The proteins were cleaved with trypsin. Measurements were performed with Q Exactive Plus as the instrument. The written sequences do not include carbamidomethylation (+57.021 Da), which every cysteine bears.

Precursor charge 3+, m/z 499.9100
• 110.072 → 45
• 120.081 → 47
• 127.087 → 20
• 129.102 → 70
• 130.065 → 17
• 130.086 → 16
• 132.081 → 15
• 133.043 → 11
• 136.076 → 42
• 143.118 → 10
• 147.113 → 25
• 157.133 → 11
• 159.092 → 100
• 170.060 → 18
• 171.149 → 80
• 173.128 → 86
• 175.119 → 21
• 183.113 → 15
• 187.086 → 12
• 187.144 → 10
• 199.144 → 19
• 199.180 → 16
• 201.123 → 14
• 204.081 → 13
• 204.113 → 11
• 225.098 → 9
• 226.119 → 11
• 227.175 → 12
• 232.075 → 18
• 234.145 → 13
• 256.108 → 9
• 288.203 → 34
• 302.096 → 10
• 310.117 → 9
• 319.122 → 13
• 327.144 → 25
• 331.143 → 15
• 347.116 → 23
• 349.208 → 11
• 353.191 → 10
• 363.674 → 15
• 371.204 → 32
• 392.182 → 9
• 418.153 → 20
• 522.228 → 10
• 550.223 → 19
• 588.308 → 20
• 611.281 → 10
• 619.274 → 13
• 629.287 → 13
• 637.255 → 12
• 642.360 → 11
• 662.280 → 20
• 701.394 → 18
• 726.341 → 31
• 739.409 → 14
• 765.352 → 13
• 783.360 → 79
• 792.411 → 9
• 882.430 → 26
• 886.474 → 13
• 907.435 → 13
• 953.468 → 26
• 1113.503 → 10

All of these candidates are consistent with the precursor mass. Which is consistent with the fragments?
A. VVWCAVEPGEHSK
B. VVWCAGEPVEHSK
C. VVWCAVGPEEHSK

Which one? C, VVWCAVGPEEHSK.

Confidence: 99%
Fragment annotation:
147.113 y1 +K
234.145 y2 +S
371.204 y3 +H
629.287 y5 +EE
726.341 y6 +P
363.674 y6^2+
783.360 y7 +G
392.182 y7^2+
882.430 y8 +V
953.468 y9 +A
1113.503 y10 +C
199.144 b2 +VV
129.102 y1-H2O
130.086 y1-NH3
353.191 y3-H2O
611.281 y5-H2O
765.352 y7-H2O
171.149 a2
204.081 int(CA-CO)
225.098 int(HS)
232.075 int(CA)
319.122 int(WC-CO)
331.143 int(CAV)
347.116 int(WC)
418.153 int(WCA)
110.072 immonium H
133.043 immonium C(cam)
159.092 immonium W